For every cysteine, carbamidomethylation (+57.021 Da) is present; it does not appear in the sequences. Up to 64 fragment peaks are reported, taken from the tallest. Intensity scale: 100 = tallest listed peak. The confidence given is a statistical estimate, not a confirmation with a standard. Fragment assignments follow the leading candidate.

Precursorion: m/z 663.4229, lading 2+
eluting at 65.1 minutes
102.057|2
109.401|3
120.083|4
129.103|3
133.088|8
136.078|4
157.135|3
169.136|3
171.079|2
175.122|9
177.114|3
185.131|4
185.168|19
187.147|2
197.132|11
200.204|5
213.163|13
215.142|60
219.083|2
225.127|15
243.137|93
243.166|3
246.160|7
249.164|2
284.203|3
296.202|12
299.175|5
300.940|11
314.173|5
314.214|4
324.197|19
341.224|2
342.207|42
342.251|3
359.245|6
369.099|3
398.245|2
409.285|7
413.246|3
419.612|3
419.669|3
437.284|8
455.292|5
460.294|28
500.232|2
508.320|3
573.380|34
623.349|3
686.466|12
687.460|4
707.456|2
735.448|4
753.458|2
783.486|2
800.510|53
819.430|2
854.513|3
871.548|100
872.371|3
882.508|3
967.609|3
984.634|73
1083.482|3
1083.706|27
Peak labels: y1 at 175.122, y2 at 246.160, y3 at 359.245, y4 at 460.294, y5 at 573.380, y6 at 686.466, y7 at 800.510, y8 at 871.548, y9 at 984.634, y10 at 1083.706, b2 at 243.137, b3 at 342.207, b4 at 455.292, b7 at 753.458, y7-NH3 at 783.486, y8-NH3 at 854.513, y9-NH3 at 967.609, b2-H2O at 225.127, b3-H2O at 324.197, b4-H2O at 437.284, b5-H2O at 508.320, b6-NH3 at 623.349, b7-H2O at 735.448, a1 at 102.057, a2 at 215.142, a3 at 314.214, IA-CO internal at 157.135, IA internal at 185.131, LV-CO internal at 185.168, LV internal at 213.163, VIA internal at 284.203, IAN internal at 299.175, NLL internal at 341.224, VIAN internal at 398.245
Putative peptide: ELVIANLLTIAR (prob. 99%)
Mods: none
Chemical formula: C60H108N16O17
Calculated monoisotopic mass: 1324.8078 Da
Precursor mass error: +17.6 ppm
Matched intensity: 85%
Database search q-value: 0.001
Observed mass: 1324.831 Da
Residues whose order the peaks leave open: E1-L2

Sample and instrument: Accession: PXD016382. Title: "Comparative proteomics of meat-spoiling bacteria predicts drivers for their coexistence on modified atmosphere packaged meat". Experimental condition: material: bacterial cells; medium: meat simulation medium; time: exponential growth phase. Proteins were subjected to digestion with trypsin. Which instrument and fragmentation? Q Exactive HF-X and HCD.